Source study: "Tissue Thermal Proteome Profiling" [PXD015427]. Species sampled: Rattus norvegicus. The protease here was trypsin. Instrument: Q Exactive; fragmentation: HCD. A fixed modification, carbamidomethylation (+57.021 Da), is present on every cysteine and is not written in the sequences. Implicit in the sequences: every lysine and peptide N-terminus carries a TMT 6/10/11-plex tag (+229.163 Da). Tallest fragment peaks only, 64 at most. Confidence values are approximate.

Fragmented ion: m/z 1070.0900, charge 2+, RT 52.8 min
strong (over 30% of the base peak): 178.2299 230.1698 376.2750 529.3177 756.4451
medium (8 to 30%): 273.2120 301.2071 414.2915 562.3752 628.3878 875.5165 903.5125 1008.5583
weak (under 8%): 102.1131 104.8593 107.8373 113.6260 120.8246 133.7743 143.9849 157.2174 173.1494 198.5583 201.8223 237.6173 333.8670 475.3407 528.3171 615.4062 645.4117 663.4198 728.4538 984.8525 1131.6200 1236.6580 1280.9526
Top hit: ALDVQFLDSGNSTSVK - 0.99
Modifications: only the fixed ones; Monoisotopic mass: 2138.1625 Da; Precursor mass error: +1.4 ppm; Matched intensity: 71%; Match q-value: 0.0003; Protein: Tudor domain-containing protein 7 (Tdrd7, Q9R1R4); Protein positions: 746-761; Neutral mass: 2138.165 Da
Peak identities:
376.2750	y1
475.3407	y2
562.3752	y3
663.4198	y4
1008.5583	y8
1236.6580	y10
301.2071	b1
414.2915	b2
529.3177	b3
628.3878	b4
756.4451	b5
903.5125	b6
1131.6200	b8
645.4117	y4-H2O
273.2120	a1
728.4538	a5
875.5165	a6
230.1698	tag ion